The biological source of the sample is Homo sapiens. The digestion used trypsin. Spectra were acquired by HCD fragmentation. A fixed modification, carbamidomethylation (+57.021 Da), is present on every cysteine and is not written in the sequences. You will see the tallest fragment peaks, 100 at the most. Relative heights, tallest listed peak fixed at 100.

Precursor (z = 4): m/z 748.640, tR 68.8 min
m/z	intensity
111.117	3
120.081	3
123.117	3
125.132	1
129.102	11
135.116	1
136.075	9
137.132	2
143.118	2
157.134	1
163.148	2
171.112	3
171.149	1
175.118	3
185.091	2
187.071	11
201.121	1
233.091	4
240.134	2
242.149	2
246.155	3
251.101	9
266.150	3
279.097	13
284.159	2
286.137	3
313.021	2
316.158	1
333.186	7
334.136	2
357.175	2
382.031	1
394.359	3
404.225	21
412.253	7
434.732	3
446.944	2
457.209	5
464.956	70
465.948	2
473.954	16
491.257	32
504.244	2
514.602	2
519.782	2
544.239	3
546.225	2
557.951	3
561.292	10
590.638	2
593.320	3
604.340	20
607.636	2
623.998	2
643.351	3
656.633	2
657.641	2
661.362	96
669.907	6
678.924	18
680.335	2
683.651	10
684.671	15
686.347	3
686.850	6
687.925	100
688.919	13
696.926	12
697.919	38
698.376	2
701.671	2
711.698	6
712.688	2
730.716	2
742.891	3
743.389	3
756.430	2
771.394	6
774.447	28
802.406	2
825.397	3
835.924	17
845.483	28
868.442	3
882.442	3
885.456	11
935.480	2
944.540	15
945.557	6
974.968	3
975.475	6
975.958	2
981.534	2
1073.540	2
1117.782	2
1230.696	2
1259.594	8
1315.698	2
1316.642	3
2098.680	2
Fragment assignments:
m/z 661.36: y7
m/z 491.26: y5
m/z 774.45: y8
m/z 845.48: y9
m/z 404.23: y4
m/z 604.34: y6
m/z 944.54: y10
m/z 279.10: b2
m/z 136.08: imm. Y
m/z 251.10: a2
m/z 333.19: y3
m/z 412.25: int. PSVK
m/z 975.48: b18(2+) iso1
m/z 457.21: int. PPFD
m/z 825.40: b15(2+)
m/z 175.12: y1
m/z 120.08: imm. F
m/z 643.35: y7-H2O
m/z 266.15: int. PSV-H2O
m/z 246.16: y2
m/z 544.24: b5-H2O
m/z 974.97: b18(2+)
m/z 1316.64: b12
m/z 286.14: int. DIG
m/z 242.15: int. ALG
m/z 756.43: y8-H2O
m/z 284.16: int. PSV
m/z 357.18: int. EGIG
m/z 316.16: y3-NH3
Likeliest peptide: YDPSVKPPFDIGFEGIGEVVALGLSASAR
Conf.: 99%
Lower-ranked matches: none close
PTMs: none
Elemental formula: C137H211N33O42
Share of listed intensity explained: 40%
Taxon: Homo sapiens
Precursor neutral mass: 2990.531 Da